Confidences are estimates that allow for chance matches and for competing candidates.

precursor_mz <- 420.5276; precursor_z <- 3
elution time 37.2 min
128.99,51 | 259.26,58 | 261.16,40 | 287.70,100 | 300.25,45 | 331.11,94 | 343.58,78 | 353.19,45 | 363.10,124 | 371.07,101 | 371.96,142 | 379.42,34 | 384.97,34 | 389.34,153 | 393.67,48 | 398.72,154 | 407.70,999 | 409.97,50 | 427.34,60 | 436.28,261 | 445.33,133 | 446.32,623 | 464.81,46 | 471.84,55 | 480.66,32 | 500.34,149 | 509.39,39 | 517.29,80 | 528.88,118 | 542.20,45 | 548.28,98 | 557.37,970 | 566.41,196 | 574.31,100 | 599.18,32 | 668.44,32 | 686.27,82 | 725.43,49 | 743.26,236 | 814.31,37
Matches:
1. (pyro)-QKGYGGDYFNK: probable, 90%
PTMs: cyclisation to pyroglutamate on the N-terminus; Chemical formula: C58H78N14O18; Mass error: -0.7 ppm; Explained intensity: 34%; Bond coverage: 4 of 10; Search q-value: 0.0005; Residues whose order the peaks leave open: Q1-G5, D7-F9
What each peak is:
| m/z | ion |
|---|---|
| 259.26 | b5(2+) |
| 261.16 | y2 |
| 287.70 | b6(2+) |
| 343.58 | y5(2+) |
| 500.34 | b9(2+) |
| 517.29 | b5 |
| 548.28 | b10-H2O(2+) |
| 557.37 | b10(2+) |
| 574.31 | b6 |
| 686.27 | y5 |
| 743.26 | y6 |

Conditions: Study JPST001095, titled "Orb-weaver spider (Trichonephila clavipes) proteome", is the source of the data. organism=Trichonephila clavipes. Experimental condition: material: dragline silk. The proteins had been digested by trypsin. Spectra were acquired on LTQ Orbitrap. Fragment masses are of low resolution, good to about 0.5 m/z.